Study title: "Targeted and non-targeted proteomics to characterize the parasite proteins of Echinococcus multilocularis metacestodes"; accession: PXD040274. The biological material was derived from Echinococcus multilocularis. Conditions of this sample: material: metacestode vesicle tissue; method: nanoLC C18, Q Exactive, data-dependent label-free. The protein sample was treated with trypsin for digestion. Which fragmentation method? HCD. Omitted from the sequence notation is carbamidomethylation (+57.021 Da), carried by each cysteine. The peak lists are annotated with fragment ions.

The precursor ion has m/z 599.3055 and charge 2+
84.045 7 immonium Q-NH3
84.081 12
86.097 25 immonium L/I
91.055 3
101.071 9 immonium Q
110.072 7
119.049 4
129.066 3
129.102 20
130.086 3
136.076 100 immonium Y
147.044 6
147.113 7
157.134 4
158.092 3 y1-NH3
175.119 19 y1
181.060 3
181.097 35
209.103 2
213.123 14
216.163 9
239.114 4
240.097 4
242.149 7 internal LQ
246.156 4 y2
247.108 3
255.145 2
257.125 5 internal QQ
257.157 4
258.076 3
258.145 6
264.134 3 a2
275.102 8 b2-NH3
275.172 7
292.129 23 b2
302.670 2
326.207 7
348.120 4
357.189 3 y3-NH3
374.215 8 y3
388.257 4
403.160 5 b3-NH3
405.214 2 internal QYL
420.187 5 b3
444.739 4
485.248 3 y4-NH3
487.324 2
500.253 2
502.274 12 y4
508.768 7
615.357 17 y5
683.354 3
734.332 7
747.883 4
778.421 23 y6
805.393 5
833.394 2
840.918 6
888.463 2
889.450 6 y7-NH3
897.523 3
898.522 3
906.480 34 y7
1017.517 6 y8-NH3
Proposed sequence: YQQYLQQAR [99%]
Mods: none; Calculated monoisotopic mass: 1196.5938 Da; Share of listed intensity explained: 59%; Bonds covered: 7 of 8; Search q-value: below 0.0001; Precursor neutral mass: 1196.596 Da; Order taken from the database: Y1-Q2